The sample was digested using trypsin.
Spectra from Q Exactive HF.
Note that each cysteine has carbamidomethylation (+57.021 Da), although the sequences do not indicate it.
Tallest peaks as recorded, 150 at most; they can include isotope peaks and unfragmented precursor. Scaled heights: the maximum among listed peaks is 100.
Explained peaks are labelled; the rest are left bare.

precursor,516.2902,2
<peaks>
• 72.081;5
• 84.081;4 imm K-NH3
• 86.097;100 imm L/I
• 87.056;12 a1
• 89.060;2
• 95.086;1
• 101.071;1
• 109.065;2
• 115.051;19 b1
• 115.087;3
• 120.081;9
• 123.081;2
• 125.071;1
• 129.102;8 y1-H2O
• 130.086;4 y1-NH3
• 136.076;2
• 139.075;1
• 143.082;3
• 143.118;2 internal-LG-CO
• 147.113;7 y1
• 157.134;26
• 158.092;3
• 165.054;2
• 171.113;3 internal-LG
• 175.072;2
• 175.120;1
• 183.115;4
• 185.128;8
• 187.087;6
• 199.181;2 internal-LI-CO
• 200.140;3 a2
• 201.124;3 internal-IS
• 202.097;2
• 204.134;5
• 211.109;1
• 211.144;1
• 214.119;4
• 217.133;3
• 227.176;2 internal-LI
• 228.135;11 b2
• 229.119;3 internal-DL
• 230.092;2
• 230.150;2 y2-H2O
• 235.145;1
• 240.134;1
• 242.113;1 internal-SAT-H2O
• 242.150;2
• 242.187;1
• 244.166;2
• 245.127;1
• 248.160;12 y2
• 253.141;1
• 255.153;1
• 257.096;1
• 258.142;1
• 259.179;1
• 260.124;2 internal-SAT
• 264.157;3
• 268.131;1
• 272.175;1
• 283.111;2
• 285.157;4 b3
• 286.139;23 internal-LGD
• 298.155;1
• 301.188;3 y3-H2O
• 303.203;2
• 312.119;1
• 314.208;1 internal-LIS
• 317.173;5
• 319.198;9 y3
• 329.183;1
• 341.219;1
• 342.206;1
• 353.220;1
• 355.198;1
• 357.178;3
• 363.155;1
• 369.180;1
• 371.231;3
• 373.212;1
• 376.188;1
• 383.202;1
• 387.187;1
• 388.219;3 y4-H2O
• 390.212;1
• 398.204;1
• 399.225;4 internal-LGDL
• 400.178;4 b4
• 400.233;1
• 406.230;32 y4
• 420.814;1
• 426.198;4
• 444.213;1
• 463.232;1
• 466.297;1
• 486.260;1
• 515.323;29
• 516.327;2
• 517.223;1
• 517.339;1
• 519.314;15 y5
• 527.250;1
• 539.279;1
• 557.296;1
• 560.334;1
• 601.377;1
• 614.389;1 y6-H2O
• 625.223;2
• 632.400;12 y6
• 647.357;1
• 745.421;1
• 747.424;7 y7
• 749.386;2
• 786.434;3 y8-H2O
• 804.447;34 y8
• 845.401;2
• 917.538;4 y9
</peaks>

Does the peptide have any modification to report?
Yes. Mods: carbamylation on the N-terminus.

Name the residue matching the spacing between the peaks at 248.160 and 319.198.
The two peaks differ by 71.038; this matches alanine (A), residue mass 71.037.

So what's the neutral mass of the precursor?
1030.566 Da, which is the difference m/z − 1.00728 multiplied by 2.

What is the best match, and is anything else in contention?
- (carb)-ALGDLISATK: fairly high

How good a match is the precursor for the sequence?
theoretical_mz=516.2902; error=0.0 ppm.

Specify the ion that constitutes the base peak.
For m/z 86.097, the assignment is imm L/I: the immonium ion of leucine or isoleucine.

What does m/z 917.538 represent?
m/z: 917.538 | Ion: y9 | Description: the last 9 residues (LGDLISATK), charge 1+

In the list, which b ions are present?
b1, b2, b3 and b4.